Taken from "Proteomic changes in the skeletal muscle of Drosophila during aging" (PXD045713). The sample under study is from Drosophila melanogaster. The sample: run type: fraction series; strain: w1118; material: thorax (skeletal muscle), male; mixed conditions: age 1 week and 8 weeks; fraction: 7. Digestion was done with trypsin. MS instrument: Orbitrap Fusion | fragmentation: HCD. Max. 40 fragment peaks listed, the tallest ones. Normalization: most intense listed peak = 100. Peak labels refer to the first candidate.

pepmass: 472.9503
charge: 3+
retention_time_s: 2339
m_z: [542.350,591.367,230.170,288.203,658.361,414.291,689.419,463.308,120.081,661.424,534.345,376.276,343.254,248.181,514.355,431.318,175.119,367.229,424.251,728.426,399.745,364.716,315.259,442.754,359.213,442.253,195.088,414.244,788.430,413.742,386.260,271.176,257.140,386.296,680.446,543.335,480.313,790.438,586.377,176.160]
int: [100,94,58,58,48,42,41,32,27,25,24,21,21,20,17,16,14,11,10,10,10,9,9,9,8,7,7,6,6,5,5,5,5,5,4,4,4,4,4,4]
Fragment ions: {"120.081": "imm F", "195.088": "int HG", "230.170": "whole tag", "315.259": "a1", "343.254": "b1", "364.716": "y5++", "376.276": "y1", "386.296": "a2", "413.742": "b5++", "414.244": "b5++ M+1", "414.291": "b2", "442.253": "b6++", "463.308": "y2", "514.355": "a3", "534.345": "y3", "542.350": "b3", "591.367": "y4", "661.424": "a4", "689.419": "b4", "728.426": "y5"}
Leading candidate: [TMT6plex]-LAQFHGASK[TMT6plex] (0.99)
Modified residues: a TMT 6/10/11-plex tag on the N-terminus and a TMT 6/10/11-plex tag on K9 | Calculated mass: 1415.8291 Da | Precursor mass error: -0.0 ppm | Matched intensity: 69% | Bonds covered: 8 of 8 | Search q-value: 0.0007 | Neutral mass: 1415.829 Da | Stretches of unproven order: none